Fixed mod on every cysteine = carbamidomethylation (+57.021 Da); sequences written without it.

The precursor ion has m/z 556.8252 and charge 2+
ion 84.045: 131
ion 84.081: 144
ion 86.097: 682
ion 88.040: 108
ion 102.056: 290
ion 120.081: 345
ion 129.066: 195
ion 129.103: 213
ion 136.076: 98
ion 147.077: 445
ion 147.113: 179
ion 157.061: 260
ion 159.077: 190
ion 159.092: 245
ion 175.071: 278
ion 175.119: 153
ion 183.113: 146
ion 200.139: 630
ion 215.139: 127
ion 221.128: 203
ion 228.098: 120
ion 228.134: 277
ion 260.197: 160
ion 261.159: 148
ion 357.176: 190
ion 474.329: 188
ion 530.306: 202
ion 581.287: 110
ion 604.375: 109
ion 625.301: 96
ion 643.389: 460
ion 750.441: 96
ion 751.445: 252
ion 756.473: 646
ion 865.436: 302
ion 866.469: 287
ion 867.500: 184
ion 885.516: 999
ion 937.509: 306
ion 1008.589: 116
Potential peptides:
1. NLEILQNIR | 99%
Mods: none | Calculated monoisotopic mass: 1111.6350 Da | Precursor mass error: +0.8 ppm | Matched intensity: 47% | Backbone bonds with an ion: 5 of 8 | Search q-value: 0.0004 | Observed mass: 1111.636 Da | Residues whose order the peaks leave open: N1-L2, Q6-I8
Ions assigned:
mz,ion
84.045,Imm-E-H2O
86.097,Imm-L/I
102.056,Imm-E
175.119,y1
200.139,a2
228.134,b2
357.176,b3
530.306,y4
643.389,y5
756.473,y6
867.500,y7-H2O
885.516,y7

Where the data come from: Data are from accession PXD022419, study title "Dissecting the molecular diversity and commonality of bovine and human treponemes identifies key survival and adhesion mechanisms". Enzyme used for proteolysis: trypsin. Instrument for these spectra: Q Exactive.